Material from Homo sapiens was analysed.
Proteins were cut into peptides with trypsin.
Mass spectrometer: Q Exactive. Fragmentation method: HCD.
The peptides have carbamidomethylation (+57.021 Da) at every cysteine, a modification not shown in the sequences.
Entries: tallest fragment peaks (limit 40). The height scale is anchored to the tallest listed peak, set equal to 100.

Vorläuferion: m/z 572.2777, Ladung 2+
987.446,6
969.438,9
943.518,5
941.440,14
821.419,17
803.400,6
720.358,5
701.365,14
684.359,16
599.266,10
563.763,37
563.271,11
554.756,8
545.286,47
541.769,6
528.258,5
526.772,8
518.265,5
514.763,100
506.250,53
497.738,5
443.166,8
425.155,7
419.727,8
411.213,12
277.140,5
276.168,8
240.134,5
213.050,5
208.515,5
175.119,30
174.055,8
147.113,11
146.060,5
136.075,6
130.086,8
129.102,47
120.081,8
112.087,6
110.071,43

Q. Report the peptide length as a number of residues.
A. Residue count: 8.

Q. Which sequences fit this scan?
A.
1. DW(kyn)HRPCLR - fairly confident

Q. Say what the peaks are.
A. 175.119 [y1]; 545.286 [y4]; 419.727 [y6^2]; 514.763 [y7^2]; 443.166 [b3]; 599.266 [b4]; 969.438 [b7]; 528.258 [y4-NH3]; 684.359 [y5-NH3]; 821.419 [y6-NH3]; 411.213 [y6-NH3^2]; 506.250 [y7-NH3^2]; 425.155 [b3-H2O]; 941.440 [a7]; 563.271 [p-H2O^2]; 563.763 [p-NH3^2]; 110.071 [H immonium]; 112.087 [R-NH3 immonium]